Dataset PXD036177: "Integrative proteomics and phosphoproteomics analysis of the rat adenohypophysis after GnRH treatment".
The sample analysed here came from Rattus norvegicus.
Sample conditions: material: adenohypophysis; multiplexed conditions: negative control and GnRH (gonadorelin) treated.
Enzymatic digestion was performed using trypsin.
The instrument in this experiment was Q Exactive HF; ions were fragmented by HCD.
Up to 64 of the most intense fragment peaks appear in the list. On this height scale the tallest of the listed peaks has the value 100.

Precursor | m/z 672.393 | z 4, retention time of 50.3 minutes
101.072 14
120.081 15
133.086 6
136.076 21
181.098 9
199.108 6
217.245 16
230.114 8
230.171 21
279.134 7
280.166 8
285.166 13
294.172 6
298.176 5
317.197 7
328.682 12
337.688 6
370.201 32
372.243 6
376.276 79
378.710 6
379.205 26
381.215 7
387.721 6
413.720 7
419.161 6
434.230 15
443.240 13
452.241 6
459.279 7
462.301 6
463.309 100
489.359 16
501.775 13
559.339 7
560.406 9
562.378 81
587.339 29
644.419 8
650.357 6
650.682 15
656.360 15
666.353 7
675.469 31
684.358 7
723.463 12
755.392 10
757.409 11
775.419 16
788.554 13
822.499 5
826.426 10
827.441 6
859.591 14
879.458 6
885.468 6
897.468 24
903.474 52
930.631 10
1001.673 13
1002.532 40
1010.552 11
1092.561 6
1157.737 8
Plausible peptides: {"[+229.1629]-AASQSTQVPTVTEGVAAALLVSK[+229.1629]": 0.99}
Modified residues: a TMT 6/10/11-plex tag on the N-terminus and a TMT 6/10/11-plex tag on K23
Chemical formula: C112[13C]8H206N28[15N]2O38
Theoretical neutral mass: 2685.5318 Da
Intensity explained: 60%
Bond coverage: 15 of 22
Protein match: Stalled ribosome sensor GCN1 (Gcn1, F1LRI5)
Organism: Rattus norvegicus
Ion assignments:
101.072 14 immonium Q
120.081 15 ?
133.086 6 ?
136.076 21 ?
181.098 9 int PT-H2O
199.108 6 int PT
217.245 16 ?
230.114 8 int TQ
230.171 21 intact tag
279.134 7 ?
280.166 8 int VPT-H2O
285.166 13 ?
294.172 6 ?
298.176 5 int VPT
317.197 7 ?
328.682 12 ?
337.688 6 ?
370.201 32 ?
372.243 6 b2
376.276 79 y1
378.710 6 ?
379.205 26 ?
381.215 7 ?
387.721 6 ?
413.720 7 ?
419.161 6 ?
434.230 15 ?
443.240 13 ?
452.241 6 ?
459.279 7 b3
462.301 6 ?
463.309 100 y2
489.359 16 ?
501.775 13 ?
559.339 7 a4
560.406 9 ?
562.378 81 y3
587.339 29 b4
644.419 8 ?
650.357 6 ?
650.682 15 ?
656.360 15 b5-H2O
666.353 7 ?
675.469 31 y4
684.358 7 ?
723.463 12 ?
755.392 10 ?
757.409 11 b6-H2O
775.419 16 b6
788.554 13 y5
822.499 5 ?
826.426 10 ?
827.441 6 ?
859.591 14 y6
879.458 6 ?
885.468 6 b7-H2O
897.468 24 ?
903.474 52 b7
930.631 10 y7
1001.673 13 y8
1002.532 40 b8
1010.552 11 ?
1092.561 6 ?
1157.737 8 y10